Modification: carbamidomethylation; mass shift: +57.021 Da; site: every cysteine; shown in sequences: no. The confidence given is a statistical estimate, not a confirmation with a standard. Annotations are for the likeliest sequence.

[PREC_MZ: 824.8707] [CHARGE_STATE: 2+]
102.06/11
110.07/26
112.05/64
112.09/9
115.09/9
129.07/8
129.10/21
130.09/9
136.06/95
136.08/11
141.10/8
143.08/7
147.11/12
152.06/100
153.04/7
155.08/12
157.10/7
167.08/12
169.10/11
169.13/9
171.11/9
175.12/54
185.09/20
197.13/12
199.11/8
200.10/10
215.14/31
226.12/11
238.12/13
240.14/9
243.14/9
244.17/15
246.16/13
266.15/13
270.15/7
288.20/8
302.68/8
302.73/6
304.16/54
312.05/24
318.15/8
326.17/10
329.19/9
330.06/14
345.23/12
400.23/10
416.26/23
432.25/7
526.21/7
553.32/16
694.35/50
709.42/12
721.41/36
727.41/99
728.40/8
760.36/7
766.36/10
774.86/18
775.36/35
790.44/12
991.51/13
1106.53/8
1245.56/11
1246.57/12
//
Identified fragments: 175.12 (y1), 246.16 (y2), 345.23 (y3), 416.26 (y4), 553.32 (y5), 721.41 (y7), 760.36 (y14++), 243.14 (b2), 790.44 (y8-H3PO4), 991.51 (y10-H3PO4), 1106.53 (y11-H3PO4), 326.17 (b3-H2O), 102.06 (a1), 215.14 (a2), 110.07 (imm(H)), 112.09 (imm(R-NH3))
Leading candidate: ELTTDSNS[Phospho]PAHAVAR (confidence 95%); ELTTDS[Phospho]NSPAHAVAR (confidence 5%)
PTMs: phosphorylation on S8
Chemical formula: C64H106N21O28P
Calculated monoisotopic mass: 1647.7254 Da
Precursor error: +0.9 ppm
Observed mass: 1647.727 Da

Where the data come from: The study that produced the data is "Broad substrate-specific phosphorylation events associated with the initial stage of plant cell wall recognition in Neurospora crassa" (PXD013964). Sampled organism(s): Neurospora crassa. The measurements were made on Q Exactive.